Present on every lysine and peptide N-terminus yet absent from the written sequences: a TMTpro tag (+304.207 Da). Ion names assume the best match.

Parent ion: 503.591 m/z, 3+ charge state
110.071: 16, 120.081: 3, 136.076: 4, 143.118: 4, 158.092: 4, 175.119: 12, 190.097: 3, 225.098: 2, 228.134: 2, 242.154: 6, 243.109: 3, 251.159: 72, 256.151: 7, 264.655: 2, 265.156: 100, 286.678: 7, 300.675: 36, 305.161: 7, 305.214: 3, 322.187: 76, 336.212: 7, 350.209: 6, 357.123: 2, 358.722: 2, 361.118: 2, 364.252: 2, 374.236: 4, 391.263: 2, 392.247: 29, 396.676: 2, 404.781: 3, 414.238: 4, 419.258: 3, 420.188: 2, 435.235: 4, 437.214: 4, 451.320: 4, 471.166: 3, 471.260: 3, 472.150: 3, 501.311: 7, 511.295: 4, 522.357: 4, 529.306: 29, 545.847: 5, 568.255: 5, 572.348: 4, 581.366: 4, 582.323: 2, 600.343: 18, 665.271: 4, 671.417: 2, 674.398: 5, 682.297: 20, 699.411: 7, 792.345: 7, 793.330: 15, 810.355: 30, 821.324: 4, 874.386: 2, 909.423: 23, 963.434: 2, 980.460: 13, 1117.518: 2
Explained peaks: 175.119 y1+ +R, 322.187 y2+ +F, 437.214 y3+ +D, 568.255 y4+ +M, 682.297 y5+ +N, 810.355 y6+ +Q, 909.423 y7+ +V, 980.460 y8+ +A, 1117.518 y9+ +H, 392.247 b1+ +S, 529.306 b2+ +H, 265.156 b2++, 600.343 b3+ +A, 300.675 b3++, 699.411 b4+ +V, 350.209 b4++, 414.238 b5++ +Q, 471.260 b6++ +N, 158.092 y1-NH3+, 305.161 y2-NH3+, 420.188 y3-NH3+, 665.271 y5-NH3+, 792.345 y6-H2O+, 793.330 y6-NH3+, 396.676 y6-H2O++, 963.434 y8-NH3+, 511.295 b2-H2O+, 256.151 b2-H2O++, 364.252 a1+, 501.311 a2+, 572.348 a3+, 671.417 a4+, 228.134 VQ internal, 243.109 QN internal, 361.118 NMD internal, 110.071 H immonium, 120.081 F immonium, 305.214 cleaved tag
Proposed peptide: SHAVQNMDFR, high, 99%
Mods: only the fixed ones
Formula: C58[13C]7H102N18[15N]2O19S
Share of listed intensity explained: 76%
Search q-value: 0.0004
Stretches of unproven order: none

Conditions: This one is from Saccharomyces cerevisiae. Experimental condition: strain: W303; material: cells; genotype: wild type; medium: YEPD (yeast extract, peptone, glucose); method: TMT isobaric labelling. Enzymatic digestion was performed using trypsin. The experiment used HCD for fragmentation.